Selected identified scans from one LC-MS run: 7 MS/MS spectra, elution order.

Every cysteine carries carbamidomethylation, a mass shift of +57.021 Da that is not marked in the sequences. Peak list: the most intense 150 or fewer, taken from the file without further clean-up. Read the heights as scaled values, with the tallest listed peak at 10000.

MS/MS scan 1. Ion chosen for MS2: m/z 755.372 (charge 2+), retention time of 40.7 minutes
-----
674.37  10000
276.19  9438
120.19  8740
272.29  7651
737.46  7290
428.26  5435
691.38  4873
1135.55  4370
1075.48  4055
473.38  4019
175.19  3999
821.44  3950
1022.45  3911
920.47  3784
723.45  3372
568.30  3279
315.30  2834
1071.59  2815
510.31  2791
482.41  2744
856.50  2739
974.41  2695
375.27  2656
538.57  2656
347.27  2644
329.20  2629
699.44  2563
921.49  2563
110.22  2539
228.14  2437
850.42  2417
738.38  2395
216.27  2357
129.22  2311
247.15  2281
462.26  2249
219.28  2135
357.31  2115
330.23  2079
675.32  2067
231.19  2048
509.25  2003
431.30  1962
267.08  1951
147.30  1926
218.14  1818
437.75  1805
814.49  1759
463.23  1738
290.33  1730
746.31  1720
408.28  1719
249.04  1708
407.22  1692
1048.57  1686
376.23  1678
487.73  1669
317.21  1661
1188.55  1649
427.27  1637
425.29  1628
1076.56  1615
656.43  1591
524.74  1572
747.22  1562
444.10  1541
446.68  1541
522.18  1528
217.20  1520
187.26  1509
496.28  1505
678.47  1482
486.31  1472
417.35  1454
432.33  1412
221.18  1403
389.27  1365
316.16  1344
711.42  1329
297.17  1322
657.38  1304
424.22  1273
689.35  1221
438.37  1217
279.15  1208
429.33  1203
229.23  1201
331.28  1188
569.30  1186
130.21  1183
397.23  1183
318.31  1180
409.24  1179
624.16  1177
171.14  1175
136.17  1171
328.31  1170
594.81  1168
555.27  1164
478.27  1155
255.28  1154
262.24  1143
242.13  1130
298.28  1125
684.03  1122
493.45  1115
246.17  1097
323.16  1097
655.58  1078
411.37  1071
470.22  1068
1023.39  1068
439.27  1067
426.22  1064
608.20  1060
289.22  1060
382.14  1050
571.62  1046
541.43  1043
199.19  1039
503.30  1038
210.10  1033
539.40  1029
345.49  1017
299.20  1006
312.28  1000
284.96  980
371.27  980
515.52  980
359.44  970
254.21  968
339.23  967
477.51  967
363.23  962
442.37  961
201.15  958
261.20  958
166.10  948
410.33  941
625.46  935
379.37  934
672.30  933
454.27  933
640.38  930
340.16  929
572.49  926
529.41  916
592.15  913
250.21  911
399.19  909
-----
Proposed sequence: GAFVSQVM[Oxidation]PNSSAAK
Reliability: very high
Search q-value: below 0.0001
Measured neutral mass: 1508.729 Da
Order taken from the database: G1-A2, P9-S11, A14-K15
Assigned peaks: 120.19: imm(F), 201.15: y2-NH3, 218.14: y2, 276.19: b3, 289.22: y3, 347.27: a4, 357.31: b4-H2O, 375.27: b4, 376.23: y4, 462.26: b5, 568.30: y11²⁺, 674.37: y7, 675.32: y7+i, 689.35: b7, 691.38: y13²⁺, 746.31: parent-H2O²⁺, 821.44: y8, 920.47: y9, 921.49: y9+i, 1048.57: y10, 1135.55: y11

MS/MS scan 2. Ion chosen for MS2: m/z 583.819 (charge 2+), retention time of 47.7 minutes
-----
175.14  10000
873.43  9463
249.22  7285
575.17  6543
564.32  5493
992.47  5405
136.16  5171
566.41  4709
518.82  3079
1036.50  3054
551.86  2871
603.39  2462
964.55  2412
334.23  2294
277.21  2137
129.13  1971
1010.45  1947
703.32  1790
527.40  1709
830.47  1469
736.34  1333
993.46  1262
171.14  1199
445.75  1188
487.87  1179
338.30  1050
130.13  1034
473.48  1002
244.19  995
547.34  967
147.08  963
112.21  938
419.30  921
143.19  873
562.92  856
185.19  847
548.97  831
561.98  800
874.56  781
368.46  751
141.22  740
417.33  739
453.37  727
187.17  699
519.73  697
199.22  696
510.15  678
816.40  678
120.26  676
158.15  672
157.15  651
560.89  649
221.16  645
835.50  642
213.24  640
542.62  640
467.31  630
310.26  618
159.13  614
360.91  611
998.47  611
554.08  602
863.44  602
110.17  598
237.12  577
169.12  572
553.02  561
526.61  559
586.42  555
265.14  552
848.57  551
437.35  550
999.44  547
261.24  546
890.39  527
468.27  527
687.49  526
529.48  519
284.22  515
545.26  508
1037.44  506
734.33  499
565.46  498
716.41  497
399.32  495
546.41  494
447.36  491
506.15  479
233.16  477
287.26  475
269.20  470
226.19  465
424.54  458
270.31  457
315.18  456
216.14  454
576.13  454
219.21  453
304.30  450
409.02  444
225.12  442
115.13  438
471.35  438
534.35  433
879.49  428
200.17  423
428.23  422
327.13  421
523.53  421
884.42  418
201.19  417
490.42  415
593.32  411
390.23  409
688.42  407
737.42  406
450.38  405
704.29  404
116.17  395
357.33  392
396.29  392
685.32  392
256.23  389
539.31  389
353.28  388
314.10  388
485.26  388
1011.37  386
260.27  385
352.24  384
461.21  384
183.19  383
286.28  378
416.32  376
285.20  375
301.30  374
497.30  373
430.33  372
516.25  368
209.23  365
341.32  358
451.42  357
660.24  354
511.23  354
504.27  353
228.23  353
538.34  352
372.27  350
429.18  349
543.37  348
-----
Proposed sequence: LYGLRPYER
Reliability: very high
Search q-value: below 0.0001
Measured neutral mass: 1165.623 Da
Order taken from the database: none
Assigned peaks: 136.16: imm(Y), 157.15: y1-H2O, 158.15: y1-NH3, 175.14: y1, 249.22: a2, 277.21: b2, 334.23: b3, 419.30: a4, 445.75: y7²⁺, 447.36: b4, 467.31: y3, 527.40: y8²⁺, 547.34: y4-NH3, 564.32: y4, 565.46: y4+i, 575.17: parent-H2O²⁺, 603.39: b5, 703.32: y5-NH3, 704.29: y5-NH3+i, 863.44: b7, 964.55: a8, 992.47: b8, 993.46: b8+i, 1036.50: y8-NH3, 1037.44: y8-NH3+i

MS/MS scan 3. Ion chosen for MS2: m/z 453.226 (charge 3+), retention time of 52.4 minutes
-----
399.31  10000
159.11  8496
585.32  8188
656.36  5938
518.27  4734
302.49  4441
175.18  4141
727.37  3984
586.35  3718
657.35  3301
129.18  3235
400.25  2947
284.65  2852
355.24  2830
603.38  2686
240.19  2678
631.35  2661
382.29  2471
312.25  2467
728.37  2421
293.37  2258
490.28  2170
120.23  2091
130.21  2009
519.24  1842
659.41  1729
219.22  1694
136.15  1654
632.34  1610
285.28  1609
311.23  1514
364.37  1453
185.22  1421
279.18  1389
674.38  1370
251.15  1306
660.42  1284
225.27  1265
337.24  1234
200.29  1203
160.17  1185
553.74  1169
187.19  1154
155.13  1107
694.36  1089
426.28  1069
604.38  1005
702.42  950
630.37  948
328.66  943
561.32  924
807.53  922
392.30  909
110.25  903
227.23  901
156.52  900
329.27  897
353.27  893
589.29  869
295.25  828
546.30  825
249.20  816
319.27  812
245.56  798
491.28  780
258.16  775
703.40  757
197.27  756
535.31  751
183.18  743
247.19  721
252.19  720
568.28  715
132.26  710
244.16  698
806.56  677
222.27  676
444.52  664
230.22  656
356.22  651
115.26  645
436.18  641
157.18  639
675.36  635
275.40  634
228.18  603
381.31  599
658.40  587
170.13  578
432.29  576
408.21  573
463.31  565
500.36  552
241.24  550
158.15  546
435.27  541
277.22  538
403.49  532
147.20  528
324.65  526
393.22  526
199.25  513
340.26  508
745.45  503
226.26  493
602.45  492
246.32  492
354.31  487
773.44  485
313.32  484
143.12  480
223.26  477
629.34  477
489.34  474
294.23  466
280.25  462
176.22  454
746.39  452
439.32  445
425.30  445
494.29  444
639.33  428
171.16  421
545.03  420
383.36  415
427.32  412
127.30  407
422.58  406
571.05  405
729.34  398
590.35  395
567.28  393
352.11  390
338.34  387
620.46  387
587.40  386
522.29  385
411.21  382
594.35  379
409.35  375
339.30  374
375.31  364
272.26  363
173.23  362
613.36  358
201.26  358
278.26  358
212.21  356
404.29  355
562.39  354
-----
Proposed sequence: [Gln->pyro-Glu]-QKDYIAAWSHR
Reliability: very high
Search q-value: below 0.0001
Measured neutral mass: 1356.656 Da
Order taken from the database: Q1-K2
Assigned peaks: 110.25: imm(H), 136.15: imm(Y), 159.11: imm(W), 175.18: y1, 200.29: y3²⁺, 212.21: a2, 240.19: b2, 293.37: y4²⁺, 295.25: y2-NH3, 312.25: y2, 328.66: y5²⁺, 337.24: b3-H2O, 355.24: b3, 356.22: b3+i, 364.37: y6²⁺, 399.31: y3, 400.25: y3+i, 490.28: a4, 518.27: b4, 519.24: b4+i, 585.32: y4, 586.35: y4+i, 631.35: b5, 656.36: y5, 657.35: y5+i, 702.42: b6, 727.37: y6, 728.37: y6+i, 773.44: b7

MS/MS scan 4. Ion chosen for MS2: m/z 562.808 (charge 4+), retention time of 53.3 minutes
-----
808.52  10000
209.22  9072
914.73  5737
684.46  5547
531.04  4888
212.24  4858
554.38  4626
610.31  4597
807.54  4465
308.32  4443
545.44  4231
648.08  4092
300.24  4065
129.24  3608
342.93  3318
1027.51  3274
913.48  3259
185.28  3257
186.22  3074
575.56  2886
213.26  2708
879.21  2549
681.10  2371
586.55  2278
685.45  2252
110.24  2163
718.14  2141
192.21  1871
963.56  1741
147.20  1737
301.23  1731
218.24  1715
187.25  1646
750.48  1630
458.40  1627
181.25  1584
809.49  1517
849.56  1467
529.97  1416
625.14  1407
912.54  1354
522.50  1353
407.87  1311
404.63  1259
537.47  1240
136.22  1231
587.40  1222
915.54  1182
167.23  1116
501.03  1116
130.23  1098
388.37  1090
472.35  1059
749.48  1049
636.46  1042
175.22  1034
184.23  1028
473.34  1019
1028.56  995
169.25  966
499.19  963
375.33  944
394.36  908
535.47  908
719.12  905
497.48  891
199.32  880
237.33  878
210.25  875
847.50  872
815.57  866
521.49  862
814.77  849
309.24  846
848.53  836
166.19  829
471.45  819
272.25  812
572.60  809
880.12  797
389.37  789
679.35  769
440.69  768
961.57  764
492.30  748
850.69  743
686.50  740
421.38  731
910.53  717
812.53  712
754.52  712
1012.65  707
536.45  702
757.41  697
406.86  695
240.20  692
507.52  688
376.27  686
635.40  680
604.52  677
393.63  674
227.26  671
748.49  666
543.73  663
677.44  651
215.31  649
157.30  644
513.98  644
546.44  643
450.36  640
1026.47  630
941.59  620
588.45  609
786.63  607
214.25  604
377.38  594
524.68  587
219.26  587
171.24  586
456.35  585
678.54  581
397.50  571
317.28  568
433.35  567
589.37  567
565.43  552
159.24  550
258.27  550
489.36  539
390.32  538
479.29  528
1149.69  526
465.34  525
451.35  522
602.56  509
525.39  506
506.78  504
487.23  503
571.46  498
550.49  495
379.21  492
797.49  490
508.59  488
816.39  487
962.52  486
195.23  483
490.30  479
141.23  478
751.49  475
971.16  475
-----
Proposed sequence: AHVIAGAGHWVHAEKPEAVLR
Reliability: very high
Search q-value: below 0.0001
Measured neutral mass: 2247.203 Da
Order taken from the database: A1-H2, G6-G8, P16-E17, A18-L20
Assigned peaks: 110.24: imm(H), 159.24: imm(W), 175.22: y1, 181.25: a2, 209.22: b2, 308.32: b3, 342.93: y6²⁺, 407.87: b9²⁺, 421.38: b4, 458.40: y4, 471.45: y8²⁺, 501.03: b10²⁺, 575.56: y10²⁺, 610.31: y17³⁺, 625.14: y11²⁺, 648.08: y18³⁺, 677.44: b8, 681.10: y19³⁺, 684.46: y6, 685.45: y6+i, 718.14: y12²⁺, 812.53: y7, 879.21: y16²⁺, 914.73: y17²⁺, 941.59: y8, 971.16: y18²⁺, 1012.65: y9, 1149.69: y10

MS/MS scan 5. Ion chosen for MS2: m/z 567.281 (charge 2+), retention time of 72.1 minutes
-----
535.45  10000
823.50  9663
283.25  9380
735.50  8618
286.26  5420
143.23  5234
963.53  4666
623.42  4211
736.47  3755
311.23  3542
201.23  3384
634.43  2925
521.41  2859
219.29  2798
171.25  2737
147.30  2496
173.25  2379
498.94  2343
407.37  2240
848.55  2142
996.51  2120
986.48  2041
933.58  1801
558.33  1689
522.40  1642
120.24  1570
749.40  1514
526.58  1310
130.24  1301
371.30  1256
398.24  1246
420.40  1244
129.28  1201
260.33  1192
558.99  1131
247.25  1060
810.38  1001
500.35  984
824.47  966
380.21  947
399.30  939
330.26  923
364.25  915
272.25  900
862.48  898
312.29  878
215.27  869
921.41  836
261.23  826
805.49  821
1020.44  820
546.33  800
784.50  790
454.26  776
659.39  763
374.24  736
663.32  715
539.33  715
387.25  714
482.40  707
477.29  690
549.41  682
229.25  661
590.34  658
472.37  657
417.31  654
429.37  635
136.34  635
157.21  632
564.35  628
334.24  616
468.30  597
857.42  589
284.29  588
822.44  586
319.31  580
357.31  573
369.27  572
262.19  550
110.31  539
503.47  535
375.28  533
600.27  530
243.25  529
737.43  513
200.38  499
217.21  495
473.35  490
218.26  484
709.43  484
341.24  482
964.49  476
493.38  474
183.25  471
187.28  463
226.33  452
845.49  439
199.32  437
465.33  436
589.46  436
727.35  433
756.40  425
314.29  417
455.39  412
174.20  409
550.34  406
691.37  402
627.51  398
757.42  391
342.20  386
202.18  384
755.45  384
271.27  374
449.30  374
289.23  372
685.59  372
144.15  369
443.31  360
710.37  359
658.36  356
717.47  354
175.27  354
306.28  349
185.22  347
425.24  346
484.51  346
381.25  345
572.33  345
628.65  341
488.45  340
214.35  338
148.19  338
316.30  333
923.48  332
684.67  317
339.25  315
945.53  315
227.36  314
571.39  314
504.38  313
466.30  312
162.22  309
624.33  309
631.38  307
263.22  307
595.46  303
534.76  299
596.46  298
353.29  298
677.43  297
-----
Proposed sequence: M[Oxidation]YSITDFIK
Reliability: very high
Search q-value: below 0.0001
Measured neutral mass: 1132.547 Da
Order taken from the database: none
Assigned peaks: 120.24: imm(F), 147.30: y1, 243.25: y2-NH3, 260.33: y2, 283.25: a2, 311.23: b2, 380.21: b3-H2O, 381.25: b3-H2O+i, 398.24: b3, 407.37: y3, 522.40: y4, 558.33: parent-H2O²⁺, 623.42: y5, 624.33: y5+i, 709.43: b6-H2O, 727.35: b6, 736.47: y6, 737.43: y6+i, 805.49: y7-H2O, 823.50: y7, 824.47: y7+i, 986.48: y8

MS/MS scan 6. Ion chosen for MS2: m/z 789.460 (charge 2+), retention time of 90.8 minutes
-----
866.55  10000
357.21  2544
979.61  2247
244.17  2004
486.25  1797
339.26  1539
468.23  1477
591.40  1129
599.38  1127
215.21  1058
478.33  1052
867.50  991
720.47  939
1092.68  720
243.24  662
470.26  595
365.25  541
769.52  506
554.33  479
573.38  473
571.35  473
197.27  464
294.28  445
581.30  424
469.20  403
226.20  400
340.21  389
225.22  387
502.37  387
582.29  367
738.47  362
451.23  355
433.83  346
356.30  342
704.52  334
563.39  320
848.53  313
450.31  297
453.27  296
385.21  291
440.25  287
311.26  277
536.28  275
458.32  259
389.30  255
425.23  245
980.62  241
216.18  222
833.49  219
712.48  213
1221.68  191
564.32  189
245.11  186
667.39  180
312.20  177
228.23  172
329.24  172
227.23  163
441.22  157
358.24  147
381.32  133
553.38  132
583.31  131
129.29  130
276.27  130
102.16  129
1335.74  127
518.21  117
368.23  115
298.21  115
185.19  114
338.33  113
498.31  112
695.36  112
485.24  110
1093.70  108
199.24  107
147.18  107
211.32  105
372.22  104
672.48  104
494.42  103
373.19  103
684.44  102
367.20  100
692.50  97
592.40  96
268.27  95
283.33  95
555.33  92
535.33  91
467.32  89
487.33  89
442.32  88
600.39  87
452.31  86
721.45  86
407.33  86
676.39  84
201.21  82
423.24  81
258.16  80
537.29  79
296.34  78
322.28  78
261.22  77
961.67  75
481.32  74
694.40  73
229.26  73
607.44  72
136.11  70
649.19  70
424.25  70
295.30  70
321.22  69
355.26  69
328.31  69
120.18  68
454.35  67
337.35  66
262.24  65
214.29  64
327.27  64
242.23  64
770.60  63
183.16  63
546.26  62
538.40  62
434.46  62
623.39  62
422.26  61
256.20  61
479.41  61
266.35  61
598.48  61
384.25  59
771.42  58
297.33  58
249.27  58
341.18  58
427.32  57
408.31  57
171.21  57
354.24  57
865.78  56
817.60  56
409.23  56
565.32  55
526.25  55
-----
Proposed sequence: EINELLPPVALLEK
Reliability: very high
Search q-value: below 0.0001
Measured neutral mass: 1576.905 Da
Order taken from the database: E1-I2, P8-V9, L12-K14
Assigned peaks: 215.21: a2, 225.22: b2-H2O, 243.24: b2, 339.26: b3-H2O, 357.21: b3, 358.24: b3+i, 385.21: y7²⁺, 389.30: y3, 433.83: y8²⁺, 458.32: a4, 468.23: b4-H2O, 486.25: b4, 487.33: b4+i, 502.37: y4, 571.35: a5, 573.38: y5, 581.30: b5-H2O, 599.38: b5, 600.39: b5+i, 712.48: b6, 769.52: y7, 770.60: y7+i, 848.53: y8-H2O, 866.55: y8, 867.50: y8+i, 979.61: y9, 980.62: y9+i, 1092.68: y10, 1093.70: y10+i

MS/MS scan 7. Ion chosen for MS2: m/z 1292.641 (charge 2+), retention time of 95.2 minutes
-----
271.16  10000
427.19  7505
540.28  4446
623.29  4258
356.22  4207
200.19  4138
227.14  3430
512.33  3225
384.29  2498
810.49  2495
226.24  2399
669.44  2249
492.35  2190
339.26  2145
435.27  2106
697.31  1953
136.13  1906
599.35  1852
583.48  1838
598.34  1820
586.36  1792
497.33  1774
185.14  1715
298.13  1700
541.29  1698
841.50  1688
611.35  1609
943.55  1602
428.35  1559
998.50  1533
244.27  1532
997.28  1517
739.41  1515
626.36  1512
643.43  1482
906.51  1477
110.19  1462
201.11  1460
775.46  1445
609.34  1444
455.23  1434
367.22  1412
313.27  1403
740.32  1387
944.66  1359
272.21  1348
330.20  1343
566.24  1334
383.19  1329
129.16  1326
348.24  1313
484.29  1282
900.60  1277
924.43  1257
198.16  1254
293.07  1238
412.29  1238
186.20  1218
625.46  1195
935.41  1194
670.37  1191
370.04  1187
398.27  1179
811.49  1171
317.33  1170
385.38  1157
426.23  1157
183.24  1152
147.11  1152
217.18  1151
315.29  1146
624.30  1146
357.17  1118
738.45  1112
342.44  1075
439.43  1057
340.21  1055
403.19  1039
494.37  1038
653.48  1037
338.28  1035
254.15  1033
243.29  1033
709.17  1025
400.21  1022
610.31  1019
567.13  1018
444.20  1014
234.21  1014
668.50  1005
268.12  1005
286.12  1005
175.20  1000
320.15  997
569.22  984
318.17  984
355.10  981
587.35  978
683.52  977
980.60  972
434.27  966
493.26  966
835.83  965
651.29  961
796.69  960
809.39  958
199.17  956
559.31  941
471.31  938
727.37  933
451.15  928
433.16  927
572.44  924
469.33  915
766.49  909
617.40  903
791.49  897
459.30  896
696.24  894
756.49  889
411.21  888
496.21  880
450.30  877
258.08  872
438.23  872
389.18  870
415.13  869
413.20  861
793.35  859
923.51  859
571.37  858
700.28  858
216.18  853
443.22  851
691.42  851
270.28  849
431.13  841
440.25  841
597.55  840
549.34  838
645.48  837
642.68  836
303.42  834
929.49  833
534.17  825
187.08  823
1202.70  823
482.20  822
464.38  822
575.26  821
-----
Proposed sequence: AQALPEEALPEPLLNLM[Oxidation]DMPGYR
Reliability: very high
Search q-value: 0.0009
Measured neutral mass: 2583.267 Da
Order taken from the database: A1-Q2, P5-E7, P10-N15, L16-M17, P20-G21
Assigned peaks: 136.13: imm(Y), 175.20: y1, 183.24: b2-NH3, 200.19: b2, 243.29: a3, 254.15: b3-NH3, 271.16: b3, 338.28: y2, 356.22: a4, 367.22: b4-NH3, 384.29: b4, 464.38: b5-NH3, 492.35: y4, 493.26: y4+i, 623.29: y5, 624.30: y5+i, 738.45: y6, 739.41: b7, 793.35: b8-NH3, 810.49: b8, 811.49: b8+i, 906.51: b9-NH3, 923.51: b9, 998.50: y8

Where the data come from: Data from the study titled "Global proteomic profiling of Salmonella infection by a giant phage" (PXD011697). Sample origin: Salmonella phage SPN3US. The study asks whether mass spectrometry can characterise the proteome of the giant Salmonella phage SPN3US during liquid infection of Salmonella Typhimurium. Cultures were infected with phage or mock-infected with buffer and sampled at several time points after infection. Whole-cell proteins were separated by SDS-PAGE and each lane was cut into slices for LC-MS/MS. Sample conditions: material: cells; medium: M9CA medium with glucose. Proteolysis was carried out with trypsin. The measurements were made on Orbitrap Fusion Lumos. The fragment scans are low resolution (about ±0.5 m/z).